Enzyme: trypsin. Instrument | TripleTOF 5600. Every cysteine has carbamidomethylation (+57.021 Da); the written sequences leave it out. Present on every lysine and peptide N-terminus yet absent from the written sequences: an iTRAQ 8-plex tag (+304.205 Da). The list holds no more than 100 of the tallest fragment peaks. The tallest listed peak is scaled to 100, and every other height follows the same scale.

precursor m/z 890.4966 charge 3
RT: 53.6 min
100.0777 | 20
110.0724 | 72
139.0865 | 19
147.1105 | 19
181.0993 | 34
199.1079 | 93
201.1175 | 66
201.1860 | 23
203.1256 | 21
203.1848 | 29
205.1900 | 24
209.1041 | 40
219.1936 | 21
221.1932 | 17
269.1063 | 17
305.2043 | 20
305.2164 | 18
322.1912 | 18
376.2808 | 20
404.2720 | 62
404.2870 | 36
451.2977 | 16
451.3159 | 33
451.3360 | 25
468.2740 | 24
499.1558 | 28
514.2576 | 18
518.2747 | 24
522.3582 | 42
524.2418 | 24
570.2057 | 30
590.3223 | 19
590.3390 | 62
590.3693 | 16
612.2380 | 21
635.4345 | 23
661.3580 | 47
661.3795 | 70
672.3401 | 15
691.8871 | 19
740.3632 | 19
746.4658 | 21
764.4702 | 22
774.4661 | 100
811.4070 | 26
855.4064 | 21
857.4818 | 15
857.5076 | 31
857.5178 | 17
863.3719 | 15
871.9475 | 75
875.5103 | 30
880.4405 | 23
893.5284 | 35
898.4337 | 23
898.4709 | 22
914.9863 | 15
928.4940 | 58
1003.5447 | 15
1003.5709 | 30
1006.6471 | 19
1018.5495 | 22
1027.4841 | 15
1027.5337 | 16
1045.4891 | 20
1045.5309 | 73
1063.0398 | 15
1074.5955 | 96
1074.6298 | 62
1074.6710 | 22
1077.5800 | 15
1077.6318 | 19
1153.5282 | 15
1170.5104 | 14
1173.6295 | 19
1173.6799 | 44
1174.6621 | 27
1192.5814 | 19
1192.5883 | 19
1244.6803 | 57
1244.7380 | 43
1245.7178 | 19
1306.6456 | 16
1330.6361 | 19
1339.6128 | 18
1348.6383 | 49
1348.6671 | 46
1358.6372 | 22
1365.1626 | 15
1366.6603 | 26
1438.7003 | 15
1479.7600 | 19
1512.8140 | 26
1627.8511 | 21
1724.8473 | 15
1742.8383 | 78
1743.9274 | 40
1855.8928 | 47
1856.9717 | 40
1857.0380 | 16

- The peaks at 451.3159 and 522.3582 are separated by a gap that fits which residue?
  The step is 71.0423; alanine (A) has residue mass 71.0371 and matches it.

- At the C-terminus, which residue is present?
  Lysine, symbol K.

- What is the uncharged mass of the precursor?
  Subtract 1.00728 from the m/z and multiply the result by 3: 2668.468 Da.

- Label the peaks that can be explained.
  451.3159: y1 +K; 522.3582: y2 +A; 635.4345: y3 +L; 764.4702: y4 +E; 893.5284: y5 +E; 1077.6318: y7 +AI; 468.2740: b1 +Y; 898.4709: b7; 1045.5309: b8 +F; 1192.5883: b9 +F; 1366.6603: b11 +SS; 1479.7600: b12 +I; 746.4658: y4-H2O; 875.5103: y5-H2O; 1173.6799: y8-NH3; 880.4405: b7-H2O; 1027.5337: b8-H2O; 1348.6383: b11-H2O

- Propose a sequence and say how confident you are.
  YGGTGASFFSSILAIEELAK (confidence 0.99)